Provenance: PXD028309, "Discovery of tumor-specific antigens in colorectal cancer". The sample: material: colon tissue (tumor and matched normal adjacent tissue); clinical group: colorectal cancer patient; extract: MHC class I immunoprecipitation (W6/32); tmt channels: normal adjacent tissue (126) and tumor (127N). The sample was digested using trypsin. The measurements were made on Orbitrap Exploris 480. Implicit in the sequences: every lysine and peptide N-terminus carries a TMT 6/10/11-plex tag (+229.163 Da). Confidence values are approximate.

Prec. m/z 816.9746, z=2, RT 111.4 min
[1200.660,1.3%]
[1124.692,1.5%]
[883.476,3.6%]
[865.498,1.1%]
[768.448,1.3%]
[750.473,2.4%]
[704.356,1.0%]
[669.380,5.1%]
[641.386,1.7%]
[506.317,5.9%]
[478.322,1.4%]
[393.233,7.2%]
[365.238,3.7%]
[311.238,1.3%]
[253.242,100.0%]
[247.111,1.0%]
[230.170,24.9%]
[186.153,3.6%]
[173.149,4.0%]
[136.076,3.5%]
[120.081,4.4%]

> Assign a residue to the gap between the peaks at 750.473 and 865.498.
Here the gap is 115.025, a match for aspartate (D) with its residue mass of 115.027.

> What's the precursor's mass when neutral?
The m/z less the proton mass (1.00728), all multiplied by 2, is 1631.935 Da.

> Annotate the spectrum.
imm. F 120.081, imm. Y 136.076, tag ion 230.170, a1 365.238, b1 393.233, a2 478.322, b2 506.317, a3 641.386, b3 669.380, y4 750.473, b4 768.448, y5 865.498, b5 883.476

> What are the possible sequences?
{"YLYVDKNFI": "99%"}

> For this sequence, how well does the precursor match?
m/z calculated: 816.9737. Resulting error: +1.1 ppm.

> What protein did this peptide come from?
Myosin-9 (MYH9, P35579), residues 9 to 17.

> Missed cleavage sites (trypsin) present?
Missed after K6; count 1.

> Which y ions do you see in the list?
y4 and y5.